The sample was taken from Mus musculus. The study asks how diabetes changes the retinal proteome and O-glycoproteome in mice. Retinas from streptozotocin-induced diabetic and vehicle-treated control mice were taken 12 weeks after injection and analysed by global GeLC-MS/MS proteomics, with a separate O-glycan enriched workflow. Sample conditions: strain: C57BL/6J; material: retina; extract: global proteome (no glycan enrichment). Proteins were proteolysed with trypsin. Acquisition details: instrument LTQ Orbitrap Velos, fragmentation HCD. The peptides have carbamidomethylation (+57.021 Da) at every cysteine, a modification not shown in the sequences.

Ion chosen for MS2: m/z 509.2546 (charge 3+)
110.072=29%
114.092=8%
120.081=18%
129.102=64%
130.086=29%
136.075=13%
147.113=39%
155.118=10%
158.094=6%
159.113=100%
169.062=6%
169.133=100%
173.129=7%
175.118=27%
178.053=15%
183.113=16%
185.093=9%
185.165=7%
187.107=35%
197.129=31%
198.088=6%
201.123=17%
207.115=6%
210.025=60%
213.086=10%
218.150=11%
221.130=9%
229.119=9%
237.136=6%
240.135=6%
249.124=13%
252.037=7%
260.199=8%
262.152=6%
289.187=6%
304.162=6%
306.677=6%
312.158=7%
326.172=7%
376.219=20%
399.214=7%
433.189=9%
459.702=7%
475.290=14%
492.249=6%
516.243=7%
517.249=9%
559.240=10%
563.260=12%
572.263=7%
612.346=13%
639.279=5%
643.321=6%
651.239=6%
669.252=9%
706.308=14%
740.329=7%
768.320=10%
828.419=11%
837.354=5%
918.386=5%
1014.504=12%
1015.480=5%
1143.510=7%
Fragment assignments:
147.113,y1 +K
218.150,y2 +A
289.187,y3 +A
376.219,y4 +S
475.290,y5 +V
612.346,y6 +H
306.677,y6 2+
828.419,y8 +SE
572.263,y11 2+ +EGE
187.107,b2 +SV
129.102,y1-H2O
130.086,y1-NH3
201.123,y2-NH3
563.260,y11-H2O 2+
159.113,a2
326.172,int PVE
110.072,Imm-H
Peptide matches:
1) SVPVEGESEHVSAAK, probability 0.99
Mods: none; Chemical formula: C64H104N18O25; Mass error: -0.0 ppm; From protein: General vesicular transport factor p115 (Uso1, Q9Z1Z0); Taxon: Mus musculus; Order taken from the database: S1-V2, P3-V4, E5-E7, S8-E9